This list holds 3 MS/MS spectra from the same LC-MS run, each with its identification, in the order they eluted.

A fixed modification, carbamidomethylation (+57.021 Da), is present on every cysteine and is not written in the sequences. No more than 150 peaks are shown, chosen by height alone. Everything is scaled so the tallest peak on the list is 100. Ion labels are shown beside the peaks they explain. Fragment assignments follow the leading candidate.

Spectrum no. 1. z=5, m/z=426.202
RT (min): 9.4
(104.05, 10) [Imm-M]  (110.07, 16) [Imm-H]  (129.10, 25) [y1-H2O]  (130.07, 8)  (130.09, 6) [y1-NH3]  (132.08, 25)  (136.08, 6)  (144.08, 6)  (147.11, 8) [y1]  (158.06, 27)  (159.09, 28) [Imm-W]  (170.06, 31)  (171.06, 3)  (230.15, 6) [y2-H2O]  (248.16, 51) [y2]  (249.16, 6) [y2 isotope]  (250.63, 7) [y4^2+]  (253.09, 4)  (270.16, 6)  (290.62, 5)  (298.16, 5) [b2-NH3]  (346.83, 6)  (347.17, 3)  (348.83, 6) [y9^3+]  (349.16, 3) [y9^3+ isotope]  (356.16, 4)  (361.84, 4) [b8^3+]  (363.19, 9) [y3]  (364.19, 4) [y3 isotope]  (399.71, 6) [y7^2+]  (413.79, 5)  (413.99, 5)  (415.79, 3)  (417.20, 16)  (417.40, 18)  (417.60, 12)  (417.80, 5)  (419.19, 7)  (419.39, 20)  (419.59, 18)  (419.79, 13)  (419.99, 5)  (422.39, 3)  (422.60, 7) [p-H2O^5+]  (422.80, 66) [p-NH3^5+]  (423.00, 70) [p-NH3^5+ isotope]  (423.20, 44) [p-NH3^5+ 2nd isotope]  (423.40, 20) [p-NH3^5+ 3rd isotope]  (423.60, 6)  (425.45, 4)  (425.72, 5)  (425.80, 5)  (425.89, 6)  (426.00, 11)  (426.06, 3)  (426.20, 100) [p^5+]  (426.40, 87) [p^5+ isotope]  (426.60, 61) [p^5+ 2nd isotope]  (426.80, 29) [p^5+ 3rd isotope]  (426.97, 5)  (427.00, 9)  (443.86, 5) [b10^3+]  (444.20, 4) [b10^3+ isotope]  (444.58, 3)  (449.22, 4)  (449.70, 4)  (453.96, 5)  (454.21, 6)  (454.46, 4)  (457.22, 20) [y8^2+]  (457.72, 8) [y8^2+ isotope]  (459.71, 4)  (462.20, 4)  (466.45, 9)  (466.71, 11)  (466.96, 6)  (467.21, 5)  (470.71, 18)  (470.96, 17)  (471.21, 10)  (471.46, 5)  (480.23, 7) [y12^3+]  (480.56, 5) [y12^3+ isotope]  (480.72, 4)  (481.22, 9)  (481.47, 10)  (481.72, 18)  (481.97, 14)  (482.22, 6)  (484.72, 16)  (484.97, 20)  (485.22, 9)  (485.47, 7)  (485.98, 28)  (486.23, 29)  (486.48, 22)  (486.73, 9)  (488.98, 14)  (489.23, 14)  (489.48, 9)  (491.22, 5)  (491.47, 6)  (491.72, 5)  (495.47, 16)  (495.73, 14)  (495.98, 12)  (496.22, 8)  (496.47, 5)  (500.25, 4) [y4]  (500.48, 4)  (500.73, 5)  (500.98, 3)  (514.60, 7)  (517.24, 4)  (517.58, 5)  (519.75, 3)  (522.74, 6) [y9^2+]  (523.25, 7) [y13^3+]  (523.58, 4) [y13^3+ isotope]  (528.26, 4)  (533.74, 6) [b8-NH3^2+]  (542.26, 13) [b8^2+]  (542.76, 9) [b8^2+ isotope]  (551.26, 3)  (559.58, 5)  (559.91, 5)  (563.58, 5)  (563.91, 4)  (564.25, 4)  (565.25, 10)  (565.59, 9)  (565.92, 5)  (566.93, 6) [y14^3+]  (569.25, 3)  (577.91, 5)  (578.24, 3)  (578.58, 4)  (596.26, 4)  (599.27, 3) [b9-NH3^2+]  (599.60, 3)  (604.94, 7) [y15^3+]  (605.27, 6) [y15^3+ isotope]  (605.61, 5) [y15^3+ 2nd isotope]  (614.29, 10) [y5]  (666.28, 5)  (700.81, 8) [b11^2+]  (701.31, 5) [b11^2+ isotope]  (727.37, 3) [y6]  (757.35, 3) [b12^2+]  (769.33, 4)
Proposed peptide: WKNMEKEHMDAINHDTK
Reliability: 0.99
Protein: Structural maintenance of chromosomes protein 3 (SMC3, Q9UQE7)
Protein positions: 904-920

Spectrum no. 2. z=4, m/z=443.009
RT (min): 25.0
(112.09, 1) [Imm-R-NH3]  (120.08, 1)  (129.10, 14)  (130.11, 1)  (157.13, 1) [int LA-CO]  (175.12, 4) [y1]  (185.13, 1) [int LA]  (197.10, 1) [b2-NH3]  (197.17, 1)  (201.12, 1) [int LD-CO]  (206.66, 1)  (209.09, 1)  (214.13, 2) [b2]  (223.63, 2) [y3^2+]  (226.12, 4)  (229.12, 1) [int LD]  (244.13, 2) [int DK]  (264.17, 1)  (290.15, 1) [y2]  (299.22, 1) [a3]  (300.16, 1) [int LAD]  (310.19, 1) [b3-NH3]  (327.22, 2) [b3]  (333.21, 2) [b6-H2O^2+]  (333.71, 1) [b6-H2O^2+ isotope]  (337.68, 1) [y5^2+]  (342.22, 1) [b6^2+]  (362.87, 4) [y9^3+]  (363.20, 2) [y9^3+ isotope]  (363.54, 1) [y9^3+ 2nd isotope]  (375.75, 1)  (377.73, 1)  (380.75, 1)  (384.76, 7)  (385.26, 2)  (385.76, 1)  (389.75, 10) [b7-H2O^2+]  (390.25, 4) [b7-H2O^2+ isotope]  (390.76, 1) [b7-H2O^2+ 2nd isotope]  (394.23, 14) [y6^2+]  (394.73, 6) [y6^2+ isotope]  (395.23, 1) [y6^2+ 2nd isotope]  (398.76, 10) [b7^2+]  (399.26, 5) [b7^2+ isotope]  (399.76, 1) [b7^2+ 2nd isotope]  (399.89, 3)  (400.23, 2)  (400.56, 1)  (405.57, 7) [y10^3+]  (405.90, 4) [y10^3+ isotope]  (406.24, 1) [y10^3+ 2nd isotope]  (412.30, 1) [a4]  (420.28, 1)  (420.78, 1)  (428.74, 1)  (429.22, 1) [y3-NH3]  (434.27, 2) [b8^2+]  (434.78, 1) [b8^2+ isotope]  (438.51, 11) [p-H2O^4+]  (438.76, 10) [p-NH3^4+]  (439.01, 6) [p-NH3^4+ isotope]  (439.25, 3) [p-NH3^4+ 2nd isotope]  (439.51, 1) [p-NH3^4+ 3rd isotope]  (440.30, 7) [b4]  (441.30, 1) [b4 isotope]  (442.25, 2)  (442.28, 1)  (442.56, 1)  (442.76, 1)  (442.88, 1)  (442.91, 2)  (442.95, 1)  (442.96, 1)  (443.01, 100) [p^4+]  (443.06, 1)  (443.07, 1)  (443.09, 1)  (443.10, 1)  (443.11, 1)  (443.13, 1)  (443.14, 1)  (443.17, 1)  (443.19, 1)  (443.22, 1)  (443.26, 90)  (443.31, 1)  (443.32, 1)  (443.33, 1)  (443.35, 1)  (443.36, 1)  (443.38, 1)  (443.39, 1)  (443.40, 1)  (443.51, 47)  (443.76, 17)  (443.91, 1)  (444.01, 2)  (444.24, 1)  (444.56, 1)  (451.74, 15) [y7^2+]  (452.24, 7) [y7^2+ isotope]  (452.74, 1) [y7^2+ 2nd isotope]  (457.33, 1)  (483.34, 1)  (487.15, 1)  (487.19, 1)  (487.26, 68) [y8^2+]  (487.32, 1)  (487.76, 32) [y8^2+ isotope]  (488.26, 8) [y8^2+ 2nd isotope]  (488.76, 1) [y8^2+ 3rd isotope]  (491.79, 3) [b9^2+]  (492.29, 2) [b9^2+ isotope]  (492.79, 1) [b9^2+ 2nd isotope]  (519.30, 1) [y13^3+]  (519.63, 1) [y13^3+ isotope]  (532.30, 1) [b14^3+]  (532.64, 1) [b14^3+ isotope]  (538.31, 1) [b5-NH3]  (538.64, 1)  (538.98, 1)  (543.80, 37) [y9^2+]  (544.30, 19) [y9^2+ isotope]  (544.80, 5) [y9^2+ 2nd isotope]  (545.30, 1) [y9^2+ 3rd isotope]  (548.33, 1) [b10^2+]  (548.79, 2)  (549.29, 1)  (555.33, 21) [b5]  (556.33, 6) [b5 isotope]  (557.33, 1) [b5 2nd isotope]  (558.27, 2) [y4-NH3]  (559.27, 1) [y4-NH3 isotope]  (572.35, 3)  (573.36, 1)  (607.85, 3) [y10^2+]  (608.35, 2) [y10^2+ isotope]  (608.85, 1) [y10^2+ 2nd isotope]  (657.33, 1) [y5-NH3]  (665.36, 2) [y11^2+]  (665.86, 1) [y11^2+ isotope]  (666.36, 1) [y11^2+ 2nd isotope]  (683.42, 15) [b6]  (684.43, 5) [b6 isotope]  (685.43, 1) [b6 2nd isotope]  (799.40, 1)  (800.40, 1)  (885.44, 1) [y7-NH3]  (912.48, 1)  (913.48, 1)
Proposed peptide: GRLLDKLADLVERDR
Reliability: 0.99
Protein: Retinal dehydrogenase 2 (ALDH1A2, O94788)
Protein positions: 103-117

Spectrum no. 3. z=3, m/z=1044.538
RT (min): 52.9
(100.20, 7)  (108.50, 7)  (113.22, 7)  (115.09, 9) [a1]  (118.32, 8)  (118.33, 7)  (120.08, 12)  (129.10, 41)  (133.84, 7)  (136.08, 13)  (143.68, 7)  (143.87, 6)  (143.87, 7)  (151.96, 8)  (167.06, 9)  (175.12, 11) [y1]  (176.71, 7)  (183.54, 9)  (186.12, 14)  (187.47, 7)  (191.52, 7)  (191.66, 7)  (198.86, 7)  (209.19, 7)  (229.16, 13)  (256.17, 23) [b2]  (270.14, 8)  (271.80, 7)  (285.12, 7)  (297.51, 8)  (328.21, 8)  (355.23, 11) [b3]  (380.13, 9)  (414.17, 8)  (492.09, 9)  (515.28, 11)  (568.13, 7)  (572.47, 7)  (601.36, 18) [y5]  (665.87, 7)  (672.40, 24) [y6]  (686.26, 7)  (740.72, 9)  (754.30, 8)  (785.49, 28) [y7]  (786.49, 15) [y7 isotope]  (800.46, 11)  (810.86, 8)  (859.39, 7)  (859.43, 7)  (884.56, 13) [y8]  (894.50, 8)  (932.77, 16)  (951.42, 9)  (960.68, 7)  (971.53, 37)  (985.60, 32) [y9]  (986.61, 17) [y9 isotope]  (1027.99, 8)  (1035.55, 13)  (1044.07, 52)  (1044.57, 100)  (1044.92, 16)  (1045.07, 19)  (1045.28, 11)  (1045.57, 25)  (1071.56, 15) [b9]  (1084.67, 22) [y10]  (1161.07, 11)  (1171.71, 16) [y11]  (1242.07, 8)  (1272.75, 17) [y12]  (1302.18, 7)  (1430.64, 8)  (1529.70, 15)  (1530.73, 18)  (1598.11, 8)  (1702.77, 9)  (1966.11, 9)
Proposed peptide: [Carbamyl]-VLVDMSRVQDDEVGDGTTSVTVLAAELLR
Reliability: 0.99
Protein: T-complex protein 1 subunit beta (CCT2, P78371)
Protein positions: 83-111

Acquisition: Sample source (organism): Homo sapiens. Sample details: clinical group: histologically normal; time: fetal; material: ovary; extract: basic reversed-phase peptide fractionation; method: basic reversed-phase fractionation, LTQ Orbitrap Velos; fraction: 13. Peptides were generated by digestion with trypsin. MS/MS fragmentation: HCD.